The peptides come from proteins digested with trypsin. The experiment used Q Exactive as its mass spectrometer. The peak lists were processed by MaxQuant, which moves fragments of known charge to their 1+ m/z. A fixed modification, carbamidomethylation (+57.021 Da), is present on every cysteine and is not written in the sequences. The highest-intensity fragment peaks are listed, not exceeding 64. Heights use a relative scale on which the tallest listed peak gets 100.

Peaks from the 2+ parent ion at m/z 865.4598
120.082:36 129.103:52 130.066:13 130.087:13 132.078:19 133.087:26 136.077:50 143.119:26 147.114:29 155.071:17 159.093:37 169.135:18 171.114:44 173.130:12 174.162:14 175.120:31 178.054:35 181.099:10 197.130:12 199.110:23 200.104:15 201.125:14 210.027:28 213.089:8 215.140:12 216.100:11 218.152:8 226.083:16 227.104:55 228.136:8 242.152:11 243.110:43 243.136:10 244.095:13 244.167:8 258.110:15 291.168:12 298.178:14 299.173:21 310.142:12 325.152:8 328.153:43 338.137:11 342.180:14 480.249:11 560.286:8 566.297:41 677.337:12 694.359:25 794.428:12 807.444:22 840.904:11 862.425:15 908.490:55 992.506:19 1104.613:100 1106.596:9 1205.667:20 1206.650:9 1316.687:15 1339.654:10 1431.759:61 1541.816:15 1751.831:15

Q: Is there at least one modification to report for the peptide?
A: No, there is none to report.

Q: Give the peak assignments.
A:
* 147.114 = y1 +K
* 291.168 = y3 +GS
* 566.297 = y5 +FQ
* 694.359 = y6 +Q
* 807.444 = y7 +L
* 908.490 = y8 +T
* 1104.613 = y10 +PV
* 1205.667 = y11 +T
* 1431.759 = y13 +PE
* 171.114 = b2 +VA
* 299.173 = b3 +Q
* 129.103 = y1-H2O
* 130.087 = y1-NH3
* 677.337 = y6-NH3
* 1316.687 = y12-H2O
* 1541.816 = y14-H2O
* 143.119 = a2
* 298.178 = TPV internal
* 310.142 = PET-H2O internal
* 328.153 = PET internal
* 120.082 = immonium F

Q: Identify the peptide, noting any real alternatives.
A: VAQPETPVTLQFQGSK, high

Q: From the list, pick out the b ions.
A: b2 and b3.

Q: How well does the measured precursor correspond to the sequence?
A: A theoretical m/z of 865.4596 puts the error at +0.2 ppm.